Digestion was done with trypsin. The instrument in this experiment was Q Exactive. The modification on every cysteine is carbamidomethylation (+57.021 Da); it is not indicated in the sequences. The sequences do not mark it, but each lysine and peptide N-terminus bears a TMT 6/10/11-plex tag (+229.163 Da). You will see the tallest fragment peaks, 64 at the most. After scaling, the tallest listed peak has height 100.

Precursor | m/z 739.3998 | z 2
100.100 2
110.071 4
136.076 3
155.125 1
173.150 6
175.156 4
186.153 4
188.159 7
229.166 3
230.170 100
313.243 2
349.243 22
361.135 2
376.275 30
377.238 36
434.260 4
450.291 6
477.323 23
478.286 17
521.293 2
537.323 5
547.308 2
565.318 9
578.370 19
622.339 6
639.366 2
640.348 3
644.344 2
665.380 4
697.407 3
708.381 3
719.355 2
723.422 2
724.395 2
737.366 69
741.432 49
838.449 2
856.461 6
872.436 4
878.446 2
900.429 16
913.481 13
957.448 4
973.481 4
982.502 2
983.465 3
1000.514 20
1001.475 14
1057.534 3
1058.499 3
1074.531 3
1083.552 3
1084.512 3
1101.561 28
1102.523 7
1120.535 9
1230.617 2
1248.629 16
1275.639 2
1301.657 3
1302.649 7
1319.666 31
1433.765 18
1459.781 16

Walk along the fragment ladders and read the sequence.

The precursor sits at m/z 739.3998 with charge 2+, so the neutral mass is 1476.785 Da.

From a start of water plus a proton (19.018), the y ions read from the C-terminal end:
y1 376.275: +357.257 = K(+229.16)
y2 477.323: +101.048 = T
y3 578.370: +101.047 = T
y4 741.432: +163.062 = Y
y5 856.461: +115.029 = D
y6 913.481: +57.020 = G
y7 1000.514: +87.033 = S
y8 1101.561: +101.047 = T
Subtracting the last y ion from MH+: 376.23 = F with the terminal +229.16

The b ions, taken from the N-terminus, build up from a proton (1.007):
b1 377.238: +376.231 = F with the terminal +229.16
b2 478.286: +101.048 = T
b3 565.318: +87.032 = S
b4 622.339: +57.021 = G
b5 737.366: +115.027 = D
b6 900.429: +163.063 = Y
b7 1001.475: +101.046 = T
b8 1102.523: +101.048 = T
The last b ion falls 357.26 short of MH+ minus water, which corresponds to K(+229.16)

For the matched peptide, FTSGDYTTK, the calculated mass is 1476.787 Da.

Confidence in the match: 99%
Peaks accounted for: 230.170 [intact tag]; 737.366 [b5]; 741.432 [y4]; 377.238 [b1]; 376.275 [y1]; 1101.561 [y8]; 477.323 [y2]; 349.243 [a1]; 1000.514 [y7]; 578.370 [y3]; 478.286 [b2]; 900.429 [b6]; 1001.475 [b7]; 913.481 [y6]; 565.318 [b3]; 1102.523 [b8]; 856.461 [y5]; 450.291 [a2]; 622.339 [b4]; 537.323 [a3]; 872.436 [a6]; 973.481 [a7]; 1084.512 [b8-H2O]; 1083.552 [y8-H2O]; 983.465 [b7-H2O]; 136.076 [Y immonium]; 1074.531 [a8]; 723.422 [y4-H2O]; 719.355 [b5-H2O]; 547.308 [b3-H2O]; 361.135 [internal-TSGD]; 982.502 [y7-H2O]; 838.449 [y5-H2O]